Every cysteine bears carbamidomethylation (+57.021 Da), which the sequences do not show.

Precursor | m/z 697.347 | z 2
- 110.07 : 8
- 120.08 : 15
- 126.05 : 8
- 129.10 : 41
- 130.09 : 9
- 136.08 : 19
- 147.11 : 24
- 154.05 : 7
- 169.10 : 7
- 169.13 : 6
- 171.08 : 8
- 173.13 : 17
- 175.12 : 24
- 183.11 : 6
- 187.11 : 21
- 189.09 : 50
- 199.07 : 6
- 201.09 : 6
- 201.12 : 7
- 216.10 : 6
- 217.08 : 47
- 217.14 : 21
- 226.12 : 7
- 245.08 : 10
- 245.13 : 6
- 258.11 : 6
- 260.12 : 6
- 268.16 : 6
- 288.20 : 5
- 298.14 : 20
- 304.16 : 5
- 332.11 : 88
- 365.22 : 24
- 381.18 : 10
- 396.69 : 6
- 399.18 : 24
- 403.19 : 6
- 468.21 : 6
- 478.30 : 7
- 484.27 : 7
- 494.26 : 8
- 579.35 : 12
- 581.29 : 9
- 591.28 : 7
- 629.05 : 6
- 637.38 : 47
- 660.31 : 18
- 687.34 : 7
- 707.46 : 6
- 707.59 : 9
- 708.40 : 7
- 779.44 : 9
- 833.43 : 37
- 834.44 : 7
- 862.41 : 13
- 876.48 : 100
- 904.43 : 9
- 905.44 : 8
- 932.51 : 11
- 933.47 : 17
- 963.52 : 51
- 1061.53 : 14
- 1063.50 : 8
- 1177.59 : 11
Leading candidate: SEDVSPAETIFAK
Certainty: 99%
Other possibilities: n/a
Modifications: none
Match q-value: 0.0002
Neutral mass: 1392.679 Da
Residues whose order the peaks leave open: S1-E2, F11-A12
Interpreted peaks:
y8: 876.48
b3: 332.11
y9: 963.52
a2: 189.09
b2: 217.08
y1-H2O: 129.10
internal DVSP: 399.18
y3: 365.22
y1: 147.11
internal VS: 187.11
internal PAE: 298.14
imm F: 120.08
y5: 579.35
y11: 1177.59
internal ED: 245.08
y7: 779.44
y1-NH3: 130.09
internal PA: 169.10
y2-NH3: 201.12
y4: 478.30
y6: 708.40
b2-H2O: 199.07
internal AE: 201.09

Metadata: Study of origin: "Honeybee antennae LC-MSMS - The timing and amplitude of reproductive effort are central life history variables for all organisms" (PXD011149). The sample under study is from Apis mellifera. Proteins were subjected to digestion with trypsin. Spectra were acquired on Q Exactive.